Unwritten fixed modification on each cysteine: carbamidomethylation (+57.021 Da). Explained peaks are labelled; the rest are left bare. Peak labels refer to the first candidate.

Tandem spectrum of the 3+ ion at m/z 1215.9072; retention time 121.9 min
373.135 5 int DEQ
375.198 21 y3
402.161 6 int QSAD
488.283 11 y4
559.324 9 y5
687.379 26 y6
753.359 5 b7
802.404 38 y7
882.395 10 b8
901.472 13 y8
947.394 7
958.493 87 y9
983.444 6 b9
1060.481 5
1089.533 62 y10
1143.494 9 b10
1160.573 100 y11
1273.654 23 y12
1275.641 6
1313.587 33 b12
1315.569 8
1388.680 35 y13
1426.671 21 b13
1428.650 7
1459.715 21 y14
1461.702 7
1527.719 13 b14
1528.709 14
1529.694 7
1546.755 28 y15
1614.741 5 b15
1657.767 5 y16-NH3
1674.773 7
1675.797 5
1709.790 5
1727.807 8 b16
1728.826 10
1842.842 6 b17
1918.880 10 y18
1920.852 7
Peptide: AKYGFDAETCAVLTSIDEQSADIAMGVDQALEAR - confident
PTMs: only the fixed ones
Monoisotopic mass: 3644.6974 Da
Intensity explained: 87%
Cleavages seen: 23 of 33
From protein: S-adenosylmethionine synthase (metK, A0ABM5M0D9)
Protein positions: 83-116
Taxon: Bacillus atrophaeus
Stretches of unproven order: A1-A7, A11-V12, E18-Q19, E32-R34

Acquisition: Derived from Bacillus atrophaeus ATCC 9372. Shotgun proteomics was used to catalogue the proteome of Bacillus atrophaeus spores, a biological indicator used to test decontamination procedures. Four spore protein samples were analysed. Recorded for this sample: strain: ATCC 9372; material: spores; extract: SDS-PAGE single band, trypsin digest. The sample was digested using trypsin. Measured on Q Exactive HF.